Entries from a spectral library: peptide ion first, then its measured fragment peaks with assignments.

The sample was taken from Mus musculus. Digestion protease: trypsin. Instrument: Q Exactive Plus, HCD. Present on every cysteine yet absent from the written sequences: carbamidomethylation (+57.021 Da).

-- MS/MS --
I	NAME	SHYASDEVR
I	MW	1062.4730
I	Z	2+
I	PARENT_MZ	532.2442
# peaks
75.148 1.0
84.045 1.1 "Imm-E-18"
84.081 2.4
93.260 1.2
93.267 2.8
101.071 1.9
110.071 12.5 "Imm-H"
112.087 2.3 "Imm-R-17"
129.102 2.1
131.081 2.0
147.113 2.6
152.082 3.4
158.092 3.1 "y1-17"
166.061 4.9
167.093 6.6
175.119 17.2 "y1"
179.093 4.9
180.076 2.9
195.089 5.5
197.103 13.8 "a2"
207.087 4.6 "b2-18"
208.072 13.9
225.098 71.7 "b2"
244.165 3.1
255.145 2.9
272.171 100.0
273.135 1.7 "HY-28 internal"
301.129 3.3 "HY internal"
324.144 1.1
370.150 3.6 "b3-18"
388.161 13.6 "b3"
403.230 9.9 "y3"
488.727 7.4 "y8^2"
505.718 2.6
566.213 1.0
605.287 8.8 "y5"
676.324 31.3 "y6"
791.307 2.4
822.359 1.1 "y7-17"
839.388 54.8 "y7"
Conf.: 99%

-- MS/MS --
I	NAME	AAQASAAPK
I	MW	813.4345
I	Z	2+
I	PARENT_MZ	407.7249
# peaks
70.066 34.4 "Imm-P"
74.024 7.6
74.060 12.7
84.045 12.2 "Imm-Q-17"
84.081 8.8 "Imm-K-17"
86.097 7.5
101.071 31.5 "Imm-Q"
115.087 36.3 "a2"
129.102 11.1 "y1-18"
143.081 23.5 "b2"
147.113 10.7 "y1"
157.097 6.7
166.053 100.0
171.113 18.4
187.144 14.0
196.145 6.9
197.128 9.5
199.108 6.3
200.102 9.1
214.155 18.0
215.139 12.0
224.140 8.6
226.155 6.6 "y2-18"
244.165 43.5 "y2"
271.140 7.6 "b3"
279.137 6.8
308.162 11.5
315.202 10.9 "y3"
326.170 8.9
327.681 21.5 "y7-18^2"
356.687 9.1
389.185 20.2
390.168 9.2
473.271 10.8 "y5"
518.264 7.0
544.307 21.2 "y6"
599.287 7.1
615.315 16.1
655.337 6.3 "y7-17"
672.361 7.6 "y7"
Conf.: 99%